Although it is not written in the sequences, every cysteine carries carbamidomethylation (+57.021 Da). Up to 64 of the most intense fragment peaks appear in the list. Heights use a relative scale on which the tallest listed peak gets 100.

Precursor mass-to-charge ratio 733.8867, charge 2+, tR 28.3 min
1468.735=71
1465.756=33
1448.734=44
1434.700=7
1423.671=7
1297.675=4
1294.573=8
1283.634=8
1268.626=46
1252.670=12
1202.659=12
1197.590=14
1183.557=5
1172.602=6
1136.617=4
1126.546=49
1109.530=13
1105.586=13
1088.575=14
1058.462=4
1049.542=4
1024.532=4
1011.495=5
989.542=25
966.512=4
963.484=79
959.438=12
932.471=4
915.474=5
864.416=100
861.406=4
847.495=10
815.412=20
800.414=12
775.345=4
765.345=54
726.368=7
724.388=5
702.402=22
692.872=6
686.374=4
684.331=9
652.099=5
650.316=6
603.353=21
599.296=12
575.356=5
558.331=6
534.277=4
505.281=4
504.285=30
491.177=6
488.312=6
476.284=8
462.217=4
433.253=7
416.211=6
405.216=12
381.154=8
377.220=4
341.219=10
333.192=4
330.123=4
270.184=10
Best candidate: VVAAYVVDDLM[Oxidation]QK [confident, 99%]
Elemental formula: C65H107N15O21S | Matched intensity: 50% | Bond coverage: 8 of 12 | Measured neutral mass: 1465.759 Da
Fragment annotation:
mz,ion
650.32,y5
765.35,y6
864.42,y7
963.48,y8
1126.55,y9
1197.59,y10
599.30,y10 2+
1268.63,y11
270.18,b3
341.22,b4
504.29,b5
603.35,b6
932.47,b9
800.41,y7-CH4SO
1109.53,y9-NH3
575.36,a6
405.22,int VAAY

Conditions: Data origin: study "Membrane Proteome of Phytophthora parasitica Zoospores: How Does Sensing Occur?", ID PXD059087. Biological source: Phytophthora nicotianae. The sample: material: zoospore flagella membrane fraction; time: zoospore stage; medium: V8 liquid medium, then 2% water agar for 7 days, zoospores released in water; extract: membrane-enriched (Mem-PER), SDS-PAGE gel band in-gel tryptic digest. The protein sample was treated with trypsin for digestion. What were the spectra measured on? timsTOF Pro.